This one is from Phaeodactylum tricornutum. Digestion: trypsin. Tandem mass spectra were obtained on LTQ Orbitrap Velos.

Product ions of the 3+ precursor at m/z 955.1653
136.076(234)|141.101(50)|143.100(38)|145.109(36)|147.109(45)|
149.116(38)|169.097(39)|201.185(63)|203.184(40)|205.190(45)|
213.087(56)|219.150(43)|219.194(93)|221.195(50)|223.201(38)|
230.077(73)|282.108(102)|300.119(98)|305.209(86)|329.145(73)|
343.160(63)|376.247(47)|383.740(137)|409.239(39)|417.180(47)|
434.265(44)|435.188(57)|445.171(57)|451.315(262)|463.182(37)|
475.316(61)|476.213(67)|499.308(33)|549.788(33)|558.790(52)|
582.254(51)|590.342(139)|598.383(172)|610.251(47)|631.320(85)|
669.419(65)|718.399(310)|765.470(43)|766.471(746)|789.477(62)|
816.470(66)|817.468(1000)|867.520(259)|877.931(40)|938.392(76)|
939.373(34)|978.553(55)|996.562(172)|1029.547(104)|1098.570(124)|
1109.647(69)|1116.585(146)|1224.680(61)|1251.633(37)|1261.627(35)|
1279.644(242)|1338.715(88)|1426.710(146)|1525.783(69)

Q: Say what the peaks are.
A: 451.315 is y1 +K(+304.21); 598.383 is y2 +F; 669.419 is y3 +A; 766.471 is y4 +P; 383.740 is y4^2; 867.520 is y5 +T; 434.265 is y5^2; 996.562 is y6 +E; 1109.647 is y7 +L; 1224.680 is y8 +D; 1338.715 is y9 +N; 1251.633 is y19^2; 475.316 is b2 +(+304.21)-GI; 590.342 is b3 +D; 718.399 is b4 +Q; 817.468 is b5 +V; 1029.547 is b7 +PD; 1116.585 is b8 +S; 1279.644 is b9 +Y; 1426.710 is b10 +F; 1525.783 is b11 +V; 978.553 is y6-18; 1098.570 is b8-18; 1261.627 is b9-18; 789.477 is a5; 141.101 is int(PA-28); 169.097 is int(PA); 213.087 is int(PD); 230.077 is int(ND); 282.108 is int(PDS-18); 300.119 is int(PDS); 329.145 is int(VND); 343.160 is int(DQV); 463.182 is int(PDSY); 476.213 is int(FVND); 610.251 is int(PDSYF); 136.076 is imm. Y; 305.209 is whole tag

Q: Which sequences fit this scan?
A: {"(+304.21)-GIDQVPDSYFVNDLETPAFK(+304.21)": "99%"}

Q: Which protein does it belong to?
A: 4-(cytidine 5'-diphospho)-2-C-methyl-D-erythritol kinase (CMK, B7FUR0), residues 265 to 284.

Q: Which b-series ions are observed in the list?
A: b2, b3, b4, b5, b7, b8, b9, b10 and b11.

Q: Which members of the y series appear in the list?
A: y1, y2, y3, y4, y5, y6, y7, y8, y9 and y19.